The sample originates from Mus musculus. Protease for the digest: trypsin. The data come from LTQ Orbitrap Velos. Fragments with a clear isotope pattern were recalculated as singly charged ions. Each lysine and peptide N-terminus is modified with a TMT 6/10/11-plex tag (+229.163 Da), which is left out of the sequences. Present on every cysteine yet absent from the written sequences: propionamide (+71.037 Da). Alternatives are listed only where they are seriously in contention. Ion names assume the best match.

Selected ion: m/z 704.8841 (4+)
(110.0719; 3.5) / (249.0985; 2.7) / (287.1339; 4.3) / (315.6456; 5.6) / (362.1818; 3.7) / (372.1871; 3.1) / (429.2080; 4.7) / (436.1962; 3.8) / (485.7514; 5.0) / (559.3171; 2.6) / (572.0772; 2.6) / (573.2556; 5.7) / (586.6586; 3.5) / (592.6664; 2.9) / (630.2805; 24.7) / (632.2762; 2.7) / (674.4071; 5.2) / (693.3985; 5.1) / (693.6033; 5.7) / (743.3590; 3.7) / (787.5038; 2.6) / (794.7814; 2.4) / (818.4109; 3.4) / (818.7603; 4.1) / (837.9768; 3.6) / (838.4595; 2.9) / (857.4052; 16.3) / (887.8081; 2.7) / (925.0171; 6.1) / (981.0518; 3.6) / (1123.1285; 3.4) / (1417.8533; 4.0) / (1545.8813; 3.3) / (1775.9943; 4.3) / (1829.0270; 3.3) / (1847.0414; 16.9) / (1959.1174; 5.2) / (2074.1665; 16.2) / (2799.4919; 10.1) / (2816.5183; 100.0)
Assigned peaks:
  436.1962 y3
  573.2556 y4
  287.1339 y4²⁺
  630.2805 y5
  315.6456 y5²⁺
  743.3590 y6
  372.1871 y6²⁺
  857.4052 y7
  429.2080 y7²⁺
  485.7514 y8²⁺
  674.4071 b3
  787.5038 b4
  1417.8533 b8
  1545.8813 b9
  837.9768 b10²⁺
  1775.9943 b11
  1847.0414 b12
  2074.1665 b14
  1829.0270 b12-H2O
  2816.5183 precursor
  110.0719 immonium H
Top candidate: IW[Dioxidation]ILTGDKQETAINIGHSCR
Confidence in the match: fairly confident
Modified residues: dioxidation on W2
Elemental formula: C117[13C]8H204N32[15N]2O37S
Calculated monoisotopic mass: 2815.5056 Da
Precursor error: +0.6 ppm
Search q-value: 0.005
Protein: Phospholipid-transporting ATPase IA (Atp8a1, P70704)
Position in protein: 681-700
Observed mass: 2815.507 Da
Order not shown by the fragments: I1-I3, T5-K8, S18-R20